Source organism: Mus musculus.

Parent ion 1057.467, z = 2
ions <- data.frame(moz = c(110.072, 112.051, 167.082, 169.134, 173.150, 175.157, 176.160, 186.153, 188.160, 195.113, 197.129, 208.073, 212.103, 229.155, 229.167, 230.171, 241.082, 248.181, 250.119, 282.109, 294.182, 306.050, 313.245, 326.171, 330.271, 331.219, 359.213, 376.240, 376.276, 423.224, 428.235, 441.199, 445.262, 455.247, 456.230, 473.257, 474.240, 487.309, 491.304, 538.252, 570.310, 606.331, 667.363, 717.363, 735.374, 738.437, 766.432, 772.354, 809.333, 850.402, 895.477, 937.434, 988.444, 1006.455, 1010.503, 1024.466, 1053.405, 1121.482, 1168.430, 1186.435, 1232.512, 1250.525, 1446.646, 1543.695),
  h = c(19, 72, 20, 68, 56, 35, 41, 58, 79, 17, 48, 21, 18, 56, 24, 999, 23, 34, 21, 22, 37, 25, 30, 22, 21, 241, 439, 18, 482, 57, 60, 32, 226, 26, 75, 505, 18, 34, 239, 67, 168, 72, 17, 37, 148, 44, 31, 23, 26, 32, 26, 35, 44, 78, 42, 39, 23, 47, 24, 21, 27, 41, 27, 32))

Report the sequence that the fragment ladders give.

With a charge of 2+, the precursor at m/z 1057.467 amounts to 2112.919 Da as a neutral molecule.

y fragments, read from the C-terminus, starting with one water and one proton (19.018):
y1 376.276: +357.258 = K(+229.16)
y2 491.304: +115.028 = D
y3 606.331: +115.027 = D
y4 735.374: +129.043 = E
y5 850.402: +115.028 = D
y6 937.434: +87.032 = S
Last y -> MH+ (whole peptide): 1176.49 = a gap of unknown composition

b series from the N-terminal end, starting value H+ (1.007):
b1 359.213: +358.206 = E with the terminal +229.16
b2 473.257: +114.044 = N
b3 570.310: +97.053 = P
b4 667.363: +97.053 = P
b5 766.432: +99.069 = V
b6 895.477: +129.045 = E
b7 1010.503: +115.026 = D

The complement of y 937.434 lies 167.00 from b 1010.503: S(+79.97)

The match is [TMT6plex]-ENPPVEDS[Phospho]SDEDDK[TMT6plex] (calculated mass 2112.914 Da).

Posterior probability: 95%
Could also be: [TMT6plex]-ENPPVEDSS[Phospho]DEDDK[TMT6plex], 5%
Annotation, taking the likeliest candidate: PV-CO internal 169.134 | PP internal 195.113 | PV internal 197.129 | NP internal 212.103 | intact tag 230.171 | PPV internal 294.182 | PVE internal 326.171 | a1 331.219 | b1 359.213 | y1 376.276 | PPVE internal 423.224 | PVED internal 441.199 | a2 445.262 | b2-H2O 455.247 | b2-NH3 456.230 | b2 473.257 | y2 491.304 | PPVED internal 538.252 | b3 570.310 | y3 606.331 | b4 667.363 | y4-H2O 717.363 | y4 735.374 | a5 738.437 | b5 766.432 | y12-H3PO4(2+) 772.354 | y5 850.402 | b6 895.477 | y6 937.434 | y7-H3PO4 1006.455 | b7 1010.503 | y8-H3PO4 1121.482 | y9-H3PO4 1250.525 | y11-H3PO4 1446.646 | y12-H3PO4 1543.695